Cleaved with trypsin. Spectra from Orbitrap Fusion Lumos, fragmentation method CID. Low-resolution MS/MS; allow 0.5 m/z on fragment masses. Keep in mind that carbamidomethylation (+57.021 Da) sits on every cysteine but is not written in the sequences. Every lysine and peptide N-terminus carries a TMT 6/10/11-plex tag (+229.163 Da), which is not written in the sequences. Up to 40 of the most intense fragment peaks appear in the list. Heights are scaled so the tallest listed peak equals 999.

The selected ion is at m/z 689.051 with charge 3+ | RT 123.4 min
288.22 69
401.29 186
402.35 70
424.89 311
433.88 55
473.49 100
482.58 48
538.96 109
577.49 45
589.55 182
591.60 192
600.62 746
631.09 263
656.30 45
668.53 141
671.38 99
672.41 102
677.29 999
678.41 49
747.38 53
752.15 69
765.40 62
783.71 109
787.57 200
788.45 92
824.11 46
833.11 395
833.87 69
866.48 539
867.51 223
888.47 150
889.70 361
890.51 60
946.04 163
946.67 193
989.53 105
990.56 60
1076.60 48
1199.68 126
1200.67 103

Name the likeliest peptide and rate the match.
  SLFSTTPLTTDDGVLLR	firm, 99%

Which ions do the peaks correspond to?
mz,ion
288.22,y2
401.29,y3
433.88,b6++
538.96,b8++
577.49,b3
589.55,b9++
600.62,y11++
631.09,b10-H2O++
672.41,y6
747.38,b5-H2O
765.40,b5
783.71,b13++
787.57,y7
788.45,y7 iso1
824.11,b14-H2O++
833.11,b14++
866.48,b6
867.51,b6 iso1
888.47,y8
889.70,b15++
946.04,b16++
989.53,y9
990.56,y9 iso1
1076.60,b8
1199.68,y11
1200.67,y11 iso1

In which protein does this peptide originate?
Dual E2 ubiquitin-conjugating enzyme/E3 ubiquitin-protein ligase BIRC6 (BIRC6, Q9NR09), residues 4219 to 4235.

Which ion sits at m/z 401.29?
That's y3 at m/z 401.29, in other words the last 3 residues (LLR), charge 1+.